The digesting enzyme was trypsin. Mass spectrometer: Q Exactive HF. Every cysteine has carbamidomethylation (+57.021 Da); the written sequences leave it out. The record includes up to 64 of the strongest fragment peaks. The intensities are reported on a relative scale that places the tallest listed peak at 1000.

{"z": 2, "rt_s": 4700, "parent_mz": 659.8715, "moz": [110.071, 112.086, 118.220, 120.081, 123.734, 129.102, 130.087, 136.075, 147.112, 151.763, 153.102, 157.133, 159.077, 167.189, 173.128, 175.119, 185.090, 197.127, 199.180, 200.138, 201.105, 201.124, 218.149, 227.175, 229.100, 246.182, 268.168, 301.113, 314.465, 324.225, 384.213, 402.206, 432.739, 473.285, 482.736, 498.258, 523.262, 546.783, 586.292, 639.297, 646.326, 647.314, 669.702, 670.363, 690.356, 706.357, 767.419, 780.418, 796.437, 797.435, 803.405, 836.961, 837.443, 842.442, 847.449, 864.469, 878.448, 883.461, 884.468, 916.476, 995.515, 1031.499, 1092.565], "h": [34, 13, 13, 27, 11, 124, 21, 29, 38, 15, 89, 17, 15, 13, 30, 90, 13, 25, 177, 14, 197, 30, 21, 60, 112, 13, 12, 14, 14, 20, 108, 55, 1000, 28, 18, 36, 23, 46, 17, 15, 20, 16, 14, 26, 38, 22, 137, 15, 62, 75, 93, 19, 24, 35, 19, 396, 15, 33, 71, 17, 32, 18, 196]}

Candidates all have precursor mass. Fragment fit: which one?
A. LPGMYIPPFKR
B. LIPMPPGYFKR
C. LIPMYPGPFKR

Answer: B, LIPMPPGYFKR. Number of matched b and y ions: 2 for A, 12 for B and 9 for C.

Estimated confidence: 0.99
Peak assignments: [(175.119, "y1"), (670.363, "y5"), (767.419, "y6"), (384.213, "y6²⁺"), (864.469, "y7"), (432.739, "y7²⁺"), (995.515, "y8"), (498.258, "y8²⁺"), (1092.565, "y9"), (546.783, "y9²⁺"), (227.175, "b2"), (324.225, "b3"), (847.449, "y7-NH3"), (199.180, "a2"), (201.105, "int(PM-CO)"), (229.100, "int(PM)"), (690.356, "int(PPGYFK)"), (112.086, "R-NH3 immonium"), (120.081, "F immonium"), (136.075, "Y immonium")]